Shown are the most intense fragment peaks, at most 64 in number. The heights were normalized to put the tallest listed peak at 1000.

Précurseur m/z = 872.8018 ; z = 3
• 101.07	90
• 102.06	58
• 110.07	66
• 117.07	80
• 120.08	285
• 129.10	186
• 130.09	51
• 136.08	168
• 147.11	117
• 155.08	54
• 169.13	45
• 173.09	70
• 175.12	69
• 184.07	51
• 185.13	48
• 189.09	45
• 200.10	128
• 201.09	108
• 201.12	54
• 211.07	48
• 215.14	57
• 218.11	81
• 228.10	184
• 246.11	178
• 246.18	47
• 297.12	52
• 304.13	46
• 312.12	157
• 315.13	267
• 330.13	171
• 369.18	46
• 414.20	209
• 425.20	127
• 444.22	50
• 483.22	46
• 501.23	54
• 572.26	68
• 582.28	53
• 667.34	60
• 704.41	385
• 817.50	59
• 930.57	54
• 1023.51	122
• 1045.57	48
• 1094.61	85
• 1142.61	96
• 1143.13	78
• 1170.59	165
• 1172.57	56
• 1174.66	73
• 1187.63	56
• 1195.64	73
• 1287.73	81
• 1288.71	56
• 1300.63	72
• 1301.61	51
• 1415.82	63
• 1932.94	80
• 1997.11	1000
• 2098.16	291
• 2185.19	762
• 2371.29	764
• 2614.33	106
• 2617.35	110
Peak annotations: imm. Q at 101.07; imm. E at 102.06; a1 at 117.07; imm. F at 120.08; y1 at 175.12; LA internal at 185.13; TS internal at 189.09; a2 at 218.11; b2-H2O at 228.10; b2 at 246.11; b3-H2O at 315.13; b4-H2O at 414.20; PEQQ internal at 483.22; b5-H2O at 501.23; y6 at 704.41; y7 at 817.50; y8 at 930.57; y10 at 1174.66; y11 at 1287.73; y12 at 1415.82; y17 at 1997.11; y18 at 2098.16; y19 at 2185.19; y21 at 2371.29
Candidate: [+57.0215]-STSVSTPEQQVKLEDILPLAFTR
Certainty: 0.70
Observed mass: 2615.384 Da

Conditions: The sample under study is from Gallus gallus. The study compares the protein composition of mitotic chromosome scaffolds from chicken cells with the condensin subunit SMC2 switched on or off. It uses SILAC labelling so that both conditions are mixed and quantified within the same runs. The sample: material: mitotic chromosome scaffold; silac mix: SMC2 on versus SMC2 off. Digestion enzyme: trypsin. Data were collected on LTQ Orbitrap Velos.